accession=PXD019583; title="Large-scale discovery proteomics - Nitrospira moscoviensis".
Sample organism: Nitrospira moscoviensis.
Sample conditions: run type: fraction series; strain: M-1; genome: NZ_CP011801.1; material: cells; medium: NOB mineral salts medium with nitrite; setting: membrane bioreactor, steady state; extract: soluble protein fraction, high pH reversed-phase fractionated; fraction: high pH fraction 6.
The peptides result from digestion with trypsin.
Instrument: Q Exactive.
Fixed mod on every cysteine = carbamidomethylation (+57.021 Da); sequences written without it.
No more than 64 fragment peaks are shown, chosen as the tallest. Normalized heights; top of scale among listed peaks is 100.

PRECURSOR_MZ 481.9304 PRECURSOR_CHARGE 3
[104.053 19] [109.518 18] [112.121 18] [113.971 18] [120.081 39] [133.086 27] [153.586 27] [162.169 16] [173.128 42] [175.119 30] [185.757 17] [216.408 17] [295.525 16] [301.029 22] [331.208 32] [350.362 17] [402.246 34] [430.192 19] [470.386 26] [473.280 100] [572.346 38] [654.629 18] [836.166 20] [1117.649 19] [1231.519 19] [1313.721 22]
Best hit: SLNDLESLVAAVGR
Certainty: highly likely
Lower-ranked matches: nothing close
Molecular formula: C61H106N18O22; Monoisotopic mass: 1442.7729 Da; Precursor mass error: -2.4 ppm; Intensity explained: 43%; Cleavages seen: 6 of 13; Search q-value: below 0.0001; Taxon: Nitrospira moscoviensis; Residues the ladder does not order: S1-D4, L5-L8, V12-G13
Peak identities:
173.13: a_2
175.12: y_1
331.21: y_3
402.25: y_4
430.19: b_4
473.28: y_5
572.35: y_6